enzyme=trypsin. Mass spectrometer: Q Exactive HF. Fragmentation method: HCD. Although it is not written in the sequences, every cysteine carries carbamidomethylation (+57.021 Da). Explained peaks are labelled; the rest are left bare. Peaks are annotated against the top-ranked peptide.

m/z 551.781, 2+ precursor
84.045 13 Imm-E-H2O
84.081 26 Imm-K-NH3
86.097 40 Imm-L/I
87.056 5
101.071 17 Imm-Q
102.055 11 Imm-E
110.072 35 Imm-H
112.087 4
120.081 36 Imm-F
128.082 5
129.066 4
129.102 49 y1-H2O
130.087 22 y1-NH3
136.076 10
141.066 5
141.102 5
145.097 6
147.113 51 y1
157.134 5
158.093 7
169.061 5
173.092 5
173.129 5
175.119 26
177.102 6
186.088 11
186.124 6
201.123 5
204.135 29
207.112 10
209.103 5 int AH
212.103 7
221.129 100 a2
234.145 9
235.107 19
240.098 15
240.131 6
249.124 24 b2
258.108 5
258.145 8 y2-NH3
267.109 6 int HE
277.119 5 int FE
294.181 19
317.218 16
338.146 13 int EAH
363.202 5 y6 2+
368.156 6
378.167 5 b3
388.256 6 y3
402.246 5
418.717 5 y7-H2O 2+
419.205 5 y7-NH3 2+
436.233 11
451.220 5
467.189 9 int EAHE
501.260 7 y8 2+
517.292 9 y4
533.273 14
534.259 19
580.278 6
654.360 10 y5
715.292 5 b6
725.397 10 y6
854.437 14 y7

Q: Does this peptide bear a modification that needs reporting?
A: No modification to report.

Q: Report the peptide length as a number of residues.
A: Its length is 9 residues.

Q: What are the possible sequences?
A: TFEAHELQK (very high, 99%)

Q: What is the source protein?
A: cGMP-dependent protein kinase egl-4 (egl-4, O76360, Caenorhabditis elegans), residues 59 to 67.